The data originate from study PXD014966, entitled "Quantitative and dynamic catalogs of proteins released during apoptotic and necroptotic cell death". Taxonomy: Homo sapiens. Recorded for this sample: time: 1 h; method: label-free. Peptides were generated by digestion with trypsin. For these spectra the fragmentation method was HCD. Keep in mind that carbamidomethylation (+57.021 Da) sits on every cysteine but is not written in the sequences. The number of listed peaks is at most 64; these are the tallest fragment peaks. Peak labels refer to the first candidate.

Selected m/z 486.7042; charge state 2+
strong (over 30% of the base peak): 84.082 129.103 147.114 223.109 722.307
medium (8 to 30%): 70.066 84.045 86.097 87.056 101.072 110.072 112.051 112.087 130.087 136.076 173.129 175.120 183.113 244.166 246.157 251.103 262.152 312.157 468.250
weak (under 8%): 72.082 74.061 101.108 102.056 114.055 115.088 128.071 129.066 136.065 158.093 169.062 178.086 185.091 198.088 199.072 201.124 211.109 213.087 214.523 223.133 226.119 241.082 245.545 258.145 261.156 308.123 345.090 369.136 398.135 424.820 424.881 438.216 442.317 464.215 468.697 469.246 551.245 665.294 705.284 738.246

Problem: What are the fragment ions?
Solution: 175.120 = y_1, 262.152 = y_2, 464.215 = y_4, 551.245 = y_5, 665.294 = y_6, 722.307 = y_7, 251.103 = b_2, 308.123 = b_3, 158.093 = y_1-NH3, 705.284 = y_7-NH3, 223.109 = a_2, 87.056 = N immonium, 112.087 = R-NH3 immonium, 136.076 = Y immonium

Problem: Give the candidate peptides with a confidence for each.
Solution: SYGNSSDSR
How sure: near certain

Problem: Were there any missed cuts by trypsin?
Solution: None.

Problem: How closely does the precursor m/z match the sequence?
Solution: theoretical_mz=486.7045; error=-0.6 ppm.

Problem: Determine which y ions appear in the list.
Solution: y1, y2, y4, y5, y6 and y7.